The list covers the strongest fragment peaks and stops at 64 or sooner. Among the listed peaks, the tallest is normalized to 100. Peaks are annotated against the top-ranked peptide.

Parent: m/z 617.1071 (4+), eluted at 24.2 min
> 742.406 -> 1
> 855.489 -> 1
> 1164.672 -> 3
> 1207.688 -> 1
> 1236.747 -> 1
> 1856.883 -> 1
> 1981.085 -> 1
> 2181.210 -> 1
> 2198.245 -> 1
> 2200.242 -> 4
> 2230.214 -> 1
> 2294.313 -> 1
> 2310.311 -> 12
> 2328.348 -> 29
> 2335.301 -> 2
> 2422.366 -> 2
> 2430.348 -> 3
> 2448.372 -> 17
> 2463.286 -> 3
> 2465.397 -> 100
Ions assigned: 1981.085 [y_15], 1207.688 [b_10], 2310.311 [b_18], 742.406 [y_5-NH3], 855.489 [y_6-NH3], 2335.301 [y_18-NH3], 2465.397 [parent]
First choice: LSKRNPRQINWTVLYRRKH
Match probability: 60%
Other contenders: other, 40%

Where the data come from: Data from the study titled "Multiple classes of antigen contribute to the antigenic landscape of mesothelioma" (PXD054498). Origin (species): Homo sapiens. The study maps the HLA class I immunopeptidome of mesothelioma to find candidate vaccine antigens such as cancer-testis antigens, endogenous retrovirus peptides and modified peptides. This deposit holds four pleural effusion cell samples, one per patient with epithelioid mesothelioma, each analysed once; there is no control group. Sample details: material: pleural effusion cells; clinical group: epithelioid malignant pleural mesothelioma; extract: HLA class I peptides (W6/32 immunoprecipitation). Sample preparation did not include digestion with a protease. The peptides were measured on Bruker Daltonics timsTOF series.